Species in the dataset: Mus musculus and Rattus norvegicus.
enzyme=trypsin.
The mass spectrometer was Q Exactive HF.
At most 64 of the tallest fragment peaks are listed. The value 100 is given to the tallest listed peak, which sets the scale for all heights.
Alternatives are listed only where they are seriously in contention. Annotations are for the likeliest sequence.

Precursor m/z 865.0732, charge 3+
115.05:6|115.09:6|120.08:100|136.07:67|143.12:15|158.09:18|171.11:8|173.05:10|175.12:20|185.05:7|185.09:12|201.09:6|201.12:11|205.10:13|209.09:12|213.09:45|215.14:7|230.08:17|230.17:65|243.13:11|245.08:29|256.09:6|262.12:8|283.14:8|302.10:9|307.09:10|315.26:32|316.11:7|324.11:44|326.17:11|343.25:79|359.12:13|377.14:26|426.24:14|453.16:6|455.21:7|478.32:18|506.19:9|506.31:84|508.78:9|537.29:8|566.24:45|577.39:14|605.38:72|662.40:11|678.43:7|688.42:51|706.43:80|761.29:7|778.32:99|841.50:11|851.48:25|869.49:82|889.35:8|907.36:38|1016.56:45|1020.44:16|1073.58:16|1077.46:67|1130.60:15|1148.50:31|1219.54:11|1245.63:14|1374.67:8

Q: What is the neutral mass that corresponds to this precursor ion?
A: By the relation M = (m/z − 1.00728) × 3, M is 2592.198 Da.

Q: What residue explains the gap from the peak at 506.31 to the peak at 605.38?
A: The distance between the peaks is 99.07, which fits the residue mass of valine (V), 99.07.

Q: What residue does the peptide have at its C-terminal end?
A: Arginine, symbol R.

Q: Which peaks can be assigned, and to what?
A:
115.05,GG internal
120.08,imm F
136.07,imm Y
143.12,GL-CO internal
158.09,y1-NH3
171.11,GL internal
173.05,GD internal
175.12,y1
185.09,PD-CO internal
201.09,EA internal
201.12,VT internal
205.10,FG internal
213.09,PD internal
215.14,LE-CO internal
230.08,GGD internal
230.17,intact tag
243.13,LE internal
245.08,DE internal
262.12,FGG internal
302.10,GDE internal
307.09,y2-NH3
315.26,a1
316.11,DEA internal
324.11,y2
326.17,PDL internal
343.25,b1
359.12,GGDE internal
377.14,FGGD internal
453.16,y3
455.21,LEPD internal
478.32,a2
506.31,b2
566.24,y4
577.39,a3
605.38,b3
678.43,a4
688.42,b4-H2O
706.43,b4
761.29,y6-NH3
778.32,y6
841.50,a5
851.48,b5-H2O
869.49,b5
889.35,y7-H2O
907.36,y7
1016.56,b6
1020.44,y8
1073.58,b7
1077.46,y9
1130.60,b8
1148.50,y10
1219.54,y11
1245.63,b9
1374.67,b10

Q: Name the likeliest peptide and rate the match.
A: [+229.1629]-LYVTYFGGDEAAGLEPDLEC[+45.9877]R
Conf.: 0.99

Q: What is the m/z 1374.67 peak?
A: The peak at m/z 1374.67 is the ion b10, which here means the first 10 residues (LYVTYFGGDE), charge 1+.

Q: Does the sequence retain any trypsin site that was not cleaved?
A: No missed sites.